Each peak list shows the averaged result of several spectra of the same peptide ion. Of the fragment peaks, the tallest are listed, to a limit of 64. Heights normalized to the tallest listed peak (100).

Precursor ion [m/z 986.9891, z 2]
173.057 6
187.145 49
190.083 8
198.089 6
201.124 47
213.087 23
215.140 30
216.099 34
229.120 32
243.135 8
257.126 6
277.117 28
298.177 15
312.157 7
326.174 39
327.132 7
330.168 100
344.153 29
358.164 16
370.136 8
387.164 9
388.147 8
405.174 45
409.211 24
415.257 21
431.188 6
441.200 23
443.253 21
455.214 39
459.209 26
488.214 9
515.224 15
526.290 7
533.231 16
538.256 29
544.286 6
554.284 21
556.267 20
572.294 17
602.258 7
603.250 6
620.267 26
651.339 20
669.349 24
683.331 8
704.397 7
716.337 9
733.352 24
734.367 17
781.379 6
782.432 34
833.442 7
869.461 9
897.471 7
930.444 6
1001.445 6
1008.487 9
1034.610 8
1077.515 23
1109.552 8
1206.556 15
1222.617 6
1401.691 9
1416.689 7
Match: TIDIEPDIETLLSQQSGN (98%)
Elemental formula: C83H137N21O34
Matched intensity: 77%
Cleavages seen: 12 of 17
From protein: Glutathione peroxidase 1 (Gpx1, P11352)
Protein positions: 183-200
Organism: Mus musculus
Explained peaks: 330.168 (b(3)), 187.145 (a(2)), 201.124 (internal LS), 405.174 (y(4)), 326.174 (internal PDI), 455.214 (internal DIEP), 216.099 (internal SQ), 229.120 (internal ID), 215.140 (b(2)), 344.153 (internal SQQ), 277.117 (y(3)), 620.267 (y(6)), 459.209 (internal DIET), 733.352 (y(7)), 669.349 (b(6)), 213.087 (internal PD), 443.253 (b(4)), 415.257 (a(4)), 554.284 (b(5)-H2O), 651.339 (b(6)-H2O), 556.267 (internal PDIET), 734.367 (y(7) M+1), 572.294 (b(5)), 358.164 (internal DIE), 533.231 (y(5)), 515.224 (y(5)-H2O), 387.164 (y(4)-H2O), 869.461 (a(8)), 1008.487 (b(9)-H2O), 1401.691 (y(13)), 388.147 (y(4)-NH3), 190.083 (y(2)), 243.135 (internal IE), 1109.552 (b(10)-H2O), 602.258 (y(6)-H2O), 312.157 (b(3)-H2O), 897.471 (b(8)), 173.057 (y(2)-NH3), 431.188 (internal SQQS), 198.089 (internal SQ-H2O), 1222.617 (b(11)-H2O), 257.126 (internal QQ)

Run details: The biological source of the sample is Mus musculus. The fragmentation method was HCD.